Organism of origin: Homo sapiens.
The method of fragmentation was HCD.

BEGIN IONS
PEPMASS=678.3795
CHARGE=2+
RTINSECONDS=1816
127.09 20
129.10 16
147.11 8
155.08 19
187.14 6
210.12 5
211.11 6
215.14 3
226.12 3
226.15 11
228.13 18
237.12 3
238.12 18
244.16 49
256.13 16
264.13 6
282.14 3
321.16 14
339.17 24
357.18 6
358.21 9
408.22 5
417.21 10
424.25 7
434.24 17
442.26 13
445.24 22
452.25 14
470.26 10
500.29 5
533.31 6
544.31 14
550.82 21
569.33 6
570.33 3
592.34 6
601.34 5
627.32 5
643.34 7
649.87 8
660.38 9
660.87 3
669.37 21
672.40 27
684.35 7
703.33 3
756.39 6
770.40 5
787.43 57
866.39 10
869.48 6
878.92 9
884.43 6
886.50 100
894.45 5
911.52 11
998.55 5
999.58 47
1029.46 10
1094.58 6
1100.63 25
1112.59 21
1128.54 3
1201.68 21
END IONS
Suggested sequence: GPTTLVDKVSNPK
Assignment confidence: 99%
Mass error: -0.9 ppm
Cleavages seen: 12 of 12
From protein: Nuclear pore complex protein Nup50 (NUP50, Q9UKX7)
Protein positions: 120-132
Taxon: Homo sapiens
Observed mass: 1354.744 Da
Order taken from the database: none
Fragment matches: 127.09: a2, 129.10: y1-H2O, 147.11: y1, 155.08: b2, 187.14: TL-CO internal, 215.14: TL internal, 226.15: y2-H2O, 228.13: a3, 238.12: b3-H2O, 244.16: y2, 256.13: b3, 339.17: b4-H2O, 357.18: b4, 358.21: y3, 442.26: a5, 445.24: y4, 452.25: b5-H2O, 470.26: b5, 500.29: y9^2, 544.31: y5, 550.82: y10^2, 569.33: b6, 592.34: y11-H2O^2, 601.34: y11^2, 649.87: y12^2, 669.37: parent-H2O^2, 672.40: y6, 684.35: b7, 770.40: y7-NH3, 787.43: y7, 869.48: y8-NH3, 886.50: y8, 911.52: b9, 998.55: b10, 999.58: y9, 1094.58: b11-H2O, 1100.63: y10, 1112.59: b11, 1201.68: y11